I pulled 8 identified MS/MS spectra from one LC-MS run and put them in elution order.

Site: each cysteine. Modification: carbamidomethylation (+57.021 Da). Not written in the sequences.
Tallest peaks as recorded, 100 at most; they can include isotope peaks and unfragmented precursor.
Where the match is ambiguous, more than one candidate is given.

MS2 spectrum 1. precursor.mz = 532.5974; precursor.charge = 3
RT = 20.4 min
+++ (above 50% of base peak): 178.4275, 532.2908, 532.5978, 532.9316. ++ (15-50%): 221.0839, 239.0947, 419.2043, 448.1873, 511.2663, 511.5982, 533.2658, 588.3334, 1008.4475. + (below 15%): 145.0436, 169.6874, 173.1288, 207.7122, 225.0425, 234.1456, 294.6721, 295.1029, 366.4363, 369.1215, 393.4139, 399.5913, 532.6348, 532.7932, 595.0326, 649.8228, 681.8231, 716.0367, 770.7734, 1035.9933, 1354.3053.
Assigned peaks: 234.15 (y2), 588.33 (y5), 294.67 (y5^2), 448.19 (b7^2), 1008.45 (b8), 681.82 (b11^2), 511.27 (p-CH4SO^3), 532.60 (p^3), 511.60 (p-CH4SO^3 13C), 532.93 (p^3 13C), 533.27 (p^3 13C2)
Possible sequences:
1) M[Oxidation]TLRDDM[Oxidation]IPKESK (probable, 90%)
Formula: C65H114N18O24S2; Calculated mass: 1594.7695 Da; Organism: Homo sapiens

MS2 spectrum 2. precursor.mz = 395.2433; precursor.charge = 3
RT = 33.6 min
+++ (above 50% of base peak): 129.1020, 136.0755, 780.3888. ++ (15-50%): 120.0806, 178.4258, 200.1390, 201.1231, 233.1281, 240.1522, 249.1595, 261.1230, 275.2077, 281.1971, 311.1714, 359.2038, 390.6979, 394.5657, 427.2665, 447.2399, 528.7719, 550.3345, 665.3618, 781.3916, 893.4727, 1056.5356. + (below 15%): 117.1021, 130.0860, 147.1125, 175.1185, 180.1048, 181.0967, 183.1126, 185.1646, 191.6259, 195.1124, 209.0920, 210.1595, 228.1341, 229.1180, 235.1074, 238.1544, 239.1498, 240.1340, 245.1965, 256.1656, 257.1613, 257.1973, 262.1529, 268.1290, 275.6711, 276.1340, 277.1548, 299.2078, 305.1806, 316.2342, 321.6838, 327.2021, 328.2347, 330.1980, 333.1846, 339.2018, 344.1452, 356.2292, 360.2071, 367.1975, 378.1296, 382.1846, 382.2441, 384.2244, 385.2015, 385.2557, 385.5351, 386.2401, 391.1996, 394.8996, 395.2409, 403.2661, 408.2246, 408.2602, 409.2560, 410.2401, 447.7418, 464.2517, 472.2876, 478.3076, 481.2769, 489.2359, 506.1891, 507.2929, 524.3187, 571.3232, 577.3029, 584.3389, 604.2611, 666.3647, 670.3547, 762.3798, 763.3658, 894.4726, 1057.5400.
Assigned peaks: 175.12 (y1), 262.15 (y2), 359.20 (y3), 180.10 (y3^2), 472.29 (y4), 478.31 (y8^2), 229.12 (b2), 584.34 (b5), 228.13 (y4-NH3^2), 339.20 (b3-H2O), 201.12 (a2), 395.24 (p^3), 360.21 (y3 13C)
Possible sequences:
1) DLKNIKIPSR (probable, 90%)
Formula: C52H94N16O15; Calculated mass: 1182.7085 Da; Organism: Homo sapiens

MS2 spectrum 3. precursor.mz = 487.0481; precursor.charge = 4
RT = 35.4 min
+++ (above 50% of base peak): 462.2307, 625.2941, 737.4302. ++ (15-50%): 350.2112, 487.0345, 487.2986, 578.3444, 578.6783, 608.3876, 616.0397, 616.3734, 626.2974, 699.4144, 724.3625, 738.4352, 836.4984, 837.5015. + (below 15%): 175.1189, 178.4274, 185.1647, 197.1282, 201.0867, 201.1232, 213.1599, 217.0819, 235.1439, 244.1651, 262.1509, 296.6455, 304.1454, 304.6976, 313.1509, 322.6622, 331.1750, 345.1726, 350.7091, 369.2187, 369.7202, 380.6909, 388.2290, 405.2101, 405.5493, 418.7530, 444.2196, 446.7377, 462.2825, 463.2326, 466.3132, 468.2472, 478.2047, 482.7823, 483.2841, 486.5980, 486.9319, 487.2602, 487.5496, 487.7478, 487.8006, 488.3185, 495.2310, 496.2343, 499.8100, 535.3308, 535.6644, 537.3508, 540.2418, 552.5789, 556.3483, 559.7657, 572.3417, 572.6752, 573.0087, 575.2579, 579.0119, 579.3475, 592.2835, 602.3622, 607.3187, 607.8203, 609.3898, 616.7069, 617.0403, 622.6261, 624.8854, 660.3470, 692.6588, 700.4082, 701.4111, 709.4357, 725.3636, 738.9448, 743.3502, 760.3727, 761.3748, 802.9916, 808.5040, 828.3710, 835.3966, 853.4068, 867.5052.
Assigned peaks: 175.12 (y1), 388.23 (y3), 499.81 (y8^2), 556.35 (y9^2), 624.89 (y10^2), 535.33 (y13^3), 578.34 (y14^3), 616.04 (y15^3), 462.28 (y15^4), 213.16 (b2), 836.50 (b14^2), 185.16 (a2), 535.66 (y13^3 13C), 578.68 (y14^3 13C), 579.01 (y14^3 13C2), 579.35 (y14^3 13C3), 616.37 (y15^3 13C), 616.71 (y15^3 13C2), 617.04 (y15^3 13C3)
Possible sequences:
1) VIEKVQHIQLLQKNVR (secure, 99%)
Formula: C87H153N27O23; Calculated mass: 1944.1633 Da; Organism: Homo sapiens
Likely interfering peptide: LRPVAAEVYGTER (3+, m/z 487.60): 405.21 (y3), 462.23 (y4), 466.31 (b4), 537.35 (b5), 608.39 (b6), 625.29 (y5), 724.36 (y6), 737.43 (b7), 853.41 (y7)

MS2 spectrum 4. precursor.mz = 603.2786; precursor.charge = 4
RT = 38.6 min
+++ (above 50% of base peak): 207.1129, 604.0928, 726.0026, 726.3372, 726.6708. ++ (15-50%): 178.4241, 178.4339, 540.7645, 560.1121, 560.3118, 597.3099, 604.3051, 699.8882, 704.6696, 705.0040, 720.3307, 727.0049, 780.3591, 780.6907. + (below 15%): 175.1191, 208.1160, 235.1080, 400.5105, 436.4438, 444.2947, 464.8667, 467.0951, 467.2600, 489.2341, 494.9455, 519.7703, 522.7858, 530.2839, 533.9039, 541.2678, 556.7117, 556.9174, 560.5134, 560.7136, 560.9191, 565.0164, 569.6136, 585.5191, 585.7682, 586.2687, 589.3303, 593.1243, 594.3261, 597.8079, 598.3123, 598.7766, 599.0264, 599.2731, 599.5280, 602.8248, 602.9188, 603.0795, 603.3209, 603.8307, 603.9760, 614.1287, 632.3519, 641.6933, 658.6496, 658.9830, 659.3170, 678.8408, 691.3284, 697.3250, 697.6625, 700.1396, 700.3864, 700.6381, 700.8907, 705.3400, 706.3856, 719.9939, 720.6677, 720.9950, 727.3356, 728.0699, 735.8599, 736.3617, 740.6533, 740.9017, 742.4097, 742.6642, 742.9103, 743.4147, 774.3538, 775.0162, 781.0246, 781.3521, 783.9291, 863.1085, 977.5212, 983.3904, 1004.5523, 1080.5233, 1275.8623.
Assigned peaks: 175.12 (y1), 530.28 (y4), 1080.52 (y9), 540.76 (y9^2), 597.31 (y10^2), 678.84 (y11^2), 735.86 (y12^2), 658.65 (y16^3), 726.00 (y18^3), 780.36 (y19^3), 585.52 (y19^4), 235.11 (b2), 207.11 (a2), 598.78 (p-H2O^4), 599.03 (p-NH3^4), 208.12 (a2 13C), 541.27 (y9^2 13C), 585.77 (y19^4 13C), 597.81 (y10^2 13C), 599.27 (p-NH3^4 13C), 599.53 (p-NH3^4 13C2), 658.98 (y16^3 13C), 659.32 (y16^3 13C2), 726.34 (y18^3 13C), 726.67 (y18^3 13C2), 727.00 (y18^3 13C3), 736.36 (y12^2 13C), 780.69 (y19^3 13C), 781.02 (y19^3 13C2), 781.35 (y19^3 13C3)
Possible sequences:
1) AYSDM[Oxidation]REANYIGSDKYFHAR (probable, 90%)
Formula: C105H152N30O34S; Calculated mass: 2409.0808 Da

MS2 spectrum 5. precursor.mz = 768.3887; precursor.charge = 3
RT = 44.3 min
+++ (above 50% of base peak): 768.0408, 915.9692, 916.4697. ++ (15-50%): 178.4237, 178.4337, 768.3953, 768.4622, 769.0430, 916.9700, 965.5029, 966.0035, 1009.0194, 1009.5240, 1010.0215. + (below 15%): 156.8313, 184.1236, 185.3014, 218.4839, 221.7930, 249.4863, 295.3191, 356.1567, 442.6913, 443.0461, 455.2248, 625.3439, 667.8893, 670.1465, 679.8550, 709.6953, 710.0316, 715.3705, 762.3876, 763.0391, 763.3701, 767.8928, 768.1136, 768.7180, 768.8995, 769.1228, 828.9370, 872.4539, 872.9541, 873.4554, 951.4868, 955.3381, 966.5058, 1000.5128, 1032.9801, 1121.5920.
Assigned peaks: 625.34 (y6), 679.86 (y11^2), 715.37 (y12^2), 828.94 (y14^2), 872.45 (y15^2), 915.97 (y16^2), 965.50 (y17^2), 1009.02 (y18^2), 1000.51 (y18-NH3^2), 356.16 (b4-H2O), 455.22 (b5-H2O), 762.39 (p-H2O^3), 768.40 (p^3), 872.95 (y15^2 13C), 873.46 (y15^2 13C2), 916.47 (y16^2 13C), 916.97 (y16^2 13C2), 966.00 (y17^2 13C), 966.51 (y17^2 13C2), 1009.52 (y18^2 13C), 1010.02 (y18^2 13C2)
Possible sequences:
1) ASQSVSSNLAWYQQKPGQAPR (probable, 90%)
Formula: C100H155N31O32; Calculated mass: 2302.1454 Da

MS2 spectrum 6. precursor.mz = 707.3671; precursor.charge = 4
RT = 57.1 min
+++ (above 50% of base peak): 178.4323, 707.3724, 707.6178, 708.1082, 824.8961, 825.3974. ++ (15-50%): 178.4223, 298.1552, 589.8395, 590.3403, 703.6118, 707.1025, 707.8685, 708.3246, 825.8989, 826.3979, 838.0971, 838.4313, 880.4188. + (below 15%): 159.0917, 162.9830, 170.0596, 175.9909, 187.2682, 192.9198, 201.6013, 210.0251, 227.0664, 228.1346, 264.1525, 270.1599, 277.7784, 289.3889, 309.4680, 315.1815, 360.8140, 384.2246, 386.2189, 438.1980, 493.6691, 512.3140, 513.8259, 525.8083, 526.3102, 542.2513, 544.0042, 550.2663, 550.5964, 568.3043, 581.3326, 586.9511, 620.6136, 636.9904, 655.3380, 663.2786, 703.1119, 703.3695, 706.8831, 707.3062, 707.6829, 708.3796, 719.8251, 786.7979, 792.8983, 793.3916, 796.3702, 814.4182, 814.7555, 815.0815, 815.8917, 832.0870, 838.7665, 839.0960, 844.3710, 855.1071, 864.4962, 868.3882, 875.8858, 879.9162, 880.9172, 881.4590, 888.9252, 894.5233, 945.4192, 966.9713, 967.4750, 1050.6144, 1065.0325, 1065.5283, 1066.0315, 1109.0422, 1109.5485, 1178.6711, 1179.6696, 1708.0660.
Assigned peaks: 438.20 (y4), 844.37 (y7), 945.42 (y8), 719.83 (y12^2), 824.90 (y14^2), 550.27 (y14^3), 888.93 (y15^2), 966.97 (y17^2), 1065.03 (y19^2), 814.42 (y22^3), 838.10 (y23^3), 315.18 (b2), 386.22 (b3), 894.52 (b8), 1050.61 (b10), 525.81 (b10^2), 1178.67 (b11), 589.84 (b11^2), 792.90 (y14-CH4SO^2), 815.89 (y14-H2O^2), 879.92 (y15-H2O^2), 880.42 (y15-NH3^2), 298.16 (b2-NH3), 703.11 (p-NH3^4), 707.37 (p^4), 228.13 (int. VQ), 384.22 (int. APKS), 159.09 (imm(W)), 526.31 (b10^2 13C), 550.60 (y14^3 13C), 590.34 (b11^2 13C), 707.62 (p^4 13C), 707.87 (p^4 13C2), 814.76 (y22^3 13C), 825.40 (y14^2 13C), 825.90 (y14^2 13C2), 826.40 (y14^2 13C3), 838.43 (y23^3 13C), 838.77 (y23^3 13C2), 839.10 (y23^3 13C3), 880.92 (y15-NH3^2 13C), 967.48 (y17^2 13C), 1065.53 (y19^2 13C), 1066.03 (y19^2 13C2), 1179.67 (b11 13C)
Possible sequences:
1) WKAPKSPVGVQPILNEHTFCVGM[Oxidation]SK (probable, 90%)
Formula: C127H200N34O35S2; Calculated mass: 2825.4357 Da; Organism: Homo sapiens

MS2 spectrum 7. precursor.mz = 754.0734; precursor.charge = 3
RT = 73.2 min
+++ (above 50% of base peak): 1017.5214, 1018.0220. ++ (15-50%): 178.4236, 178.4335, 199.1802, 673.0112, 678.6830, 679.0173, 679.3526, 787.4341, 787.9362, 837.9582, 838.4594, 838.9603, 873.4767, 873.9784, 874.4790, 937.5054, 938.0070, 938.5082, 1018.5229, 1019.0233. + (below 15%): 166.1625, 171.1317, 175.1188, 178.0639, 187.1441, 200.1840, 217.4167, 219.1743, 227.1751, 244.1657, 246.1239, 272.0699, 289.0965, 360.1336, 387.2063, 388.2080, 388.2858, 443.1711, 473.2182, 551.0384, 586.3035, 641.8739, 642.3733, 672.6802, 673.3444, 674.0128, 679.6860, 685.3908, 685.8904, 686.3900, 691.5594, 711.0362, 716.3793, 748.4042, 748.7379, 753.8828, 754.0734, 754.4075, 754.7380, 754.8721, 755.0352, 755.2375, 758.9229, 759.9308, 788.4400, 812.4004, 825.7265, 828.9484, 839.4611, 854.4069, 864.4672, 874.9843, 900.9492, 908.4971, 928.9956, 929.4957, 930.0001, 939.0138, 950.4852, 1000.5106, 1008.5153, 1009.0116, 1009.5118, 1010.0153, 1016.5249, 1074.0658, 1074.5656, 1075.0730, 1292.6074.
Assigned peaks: 175.12 (y1), 641.87 (y10^2), 685.39 (y11^2), 758.92 (y12^2), 787.43 (y13^2), 837.96 (y14^2), 873.48 (y15^2), 937.51 (y16^2), 1017.52 (y17^2), 678.68 (y17^3), 1074.07 (y18^2), 716.38 (y18^3), 227.18 (b2), 387.21 (b3), 586.30 (b5), 828.95 (y14-H2O^2), 864.47 (y15-H2O^2), 929.00 (y16-NH3^2), 1008.52 (y17-H2O^2), 1009.01 (y17-NH3^2), 199.18 (a2), 748.40 (p-NH3^3), 754.07 (p^3), 289.10 (int. CQ), 360.13 (int. CQA), 473.22 (int. ICQA), 200.18 (a2 13C), 388.21 (b3 13C), 642.37 (y10^2 13C), 679.02 (y17^3 13C), 679.35 (y17^3 13C2), 679.69 (y17^3 13C3), 748.74 (p-NH3^3 13C), 754.41 (p^3 13C), 754.74 (p^3 13C2), 787.94 (y13^2 13C), 788.44 (y13^2 13C2), 838.46 (y14^2 13C), 838.96 (y14^2 13C2), 839.46 (y14^2 13C3), 873.98 (y15^2 13C), 874.48 (y15^2 13C2), 874.98 (y15^2 13C3), 929.50 (y16-NH3^2 13C), 930.00 (y16-NH3^2 13C2), 938.01 (y16^2 13C), 938.51 (y16^2 13C2), 939.01 (y16^2 13C3), 1009.51 (y17-NH3^2 13C), 1010.02 (y17-NH3^2 13C2), 1018.02 (y17^2 13C), 1018.52 (y17^2 13C2), 1019.02 (y17^2 13C3), 1074.57 (y18^2 13C), 1075.07 (y18^2 13C2)
Possible sequences:
1) LICQATGFSPRQIQVSWLR (secure, 99%)
Formula: C101H162N30O27S; Calculated mass: 2259.1946 Da; Organism: Homo sapiens

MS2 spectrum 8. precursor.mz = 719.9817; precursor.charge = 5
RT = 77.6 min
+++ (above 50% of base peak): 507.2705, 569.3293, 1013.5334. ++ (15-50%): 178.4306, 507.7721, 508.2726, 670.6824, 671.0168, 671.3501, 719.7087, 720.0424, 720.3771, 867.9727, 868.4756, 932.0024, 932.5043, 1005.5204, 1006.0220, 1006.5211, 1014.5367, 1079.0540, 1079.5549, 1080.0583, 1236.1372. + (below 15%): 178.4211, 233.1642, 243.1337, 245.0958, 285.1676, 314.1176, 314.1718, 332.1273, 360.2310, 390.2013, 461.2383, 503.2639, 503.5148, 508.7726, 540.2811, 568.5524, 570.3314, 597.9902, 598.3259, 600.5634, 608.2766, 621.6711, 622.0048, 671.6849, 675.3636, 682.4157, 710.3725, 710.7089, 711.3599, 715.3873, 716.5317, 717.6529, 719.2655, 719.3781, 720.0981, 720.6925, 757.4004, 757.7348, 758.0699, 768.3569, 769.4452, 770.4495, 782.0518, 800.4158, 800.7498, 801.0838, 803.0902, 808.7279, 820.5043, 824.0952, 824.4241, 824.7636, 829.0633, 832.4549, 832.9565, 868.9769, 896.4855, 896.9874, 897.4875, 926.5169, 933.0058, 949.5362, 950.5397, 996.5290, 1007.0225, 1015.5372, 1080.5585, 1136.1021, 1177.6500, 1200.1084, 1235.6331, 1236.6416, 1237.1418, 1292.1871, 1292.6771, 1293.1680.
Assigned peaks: 569.33 (y5), 285.17 (y5^2), 682.42 (y6), 769.45 (y7), 1013.53 (y9), 507.27 (y9^2), 360.23 (b7^2), 820.50 (b8), 1177.65 (b11), 832.45 (b16^2), 867.97 (b17^2), 896.49 (b18^2), 597.99 (b18^3), 932.00 (b19^2), 621.67 (b19^3), 1005.52 (b20^2), 670.68 (b20^3), 1079.05 (b21^2), 757.40 (b22^3), 1200.11 (b23^2), 800.42 (b23^3), 1235.63 (b24^2), 824.10 (b24^3), 1292.19 (b25^2), 949.54 (y9-CH4SO), 243.13 (int. LE), 245.10 (int. PM[Oxidation]), 314.12 (int. PM[Oxidation]S-H2O), 314.17 (int. LEA), 332.13 (int. PM[Oxidation]S), 390.20 (int. FLE), 461.24 (int. FLEA), 507.77 (y9^2 13C), 508.27 (y9^2 13C2), 508.77 (y9^2 13C3), 570.33 (y5 13C), 598.33 (b18^3 13C), 622.00 (b19^3 13C), 671.02 (b20^3 13C), 671.35 (b20^3 13C2), 671.68 (b20^3 13C3), 757.73 (b22^3 13C), 758.07 (b22^3 13C2), 770.45 (y7 13C), 800.75 (b23^3 13C), 801.08 (b23^3 13C2), 824.42 (b24^3 13C), 824.76 (b24^3 13C2), 832.96 (b16^2 13C), 868.48 (b17^2 13C), 868.98 (b17^2 13C2), 896.99 (b18^2 13C), 897.49 (b18^2 13C2), 932.50 (b19^2 13C), 933.01 (b19^2 13C2), 950.54 (y9-CH4SO 13C), 1006.02 (b20^2 13C), 1006.52 (b20^2 13C2), 1007.02 (b20^2 13C3), 1014.54 (y9 13C), 1015.54 (y9 13C2), 1079.55 (b21^2 13C), 1080.06 (b21^2 13C2), 1080.56 (b21^2 13C3), 1236.14 (b24^2 13C), 1236.64 (b24^2 13C2), 1237.14 (b24^2 13C3)
Possible sequences:
1) AVHKAVLTIDEKGTEAAGAM[Oxidation]FLEAIPM[Oxidation]SIPPEVK (secure, 99%)
Formula: C160H263N39O50S2; Calculated mass: 3594.8677 Da; Organism: Homo sapiens

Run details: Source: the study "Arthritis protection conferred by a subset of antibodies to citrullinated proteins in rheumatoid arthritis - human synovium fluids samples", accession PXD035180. The analysed material came from Homo sapiens. Experimental condition: material: synovial fluid, immunoprecipitated; clinical group: rheumatoid arthritis. The protease here was trypsin. Spectra from Orbitrap Fusion Lumos, fragmentation method HCD.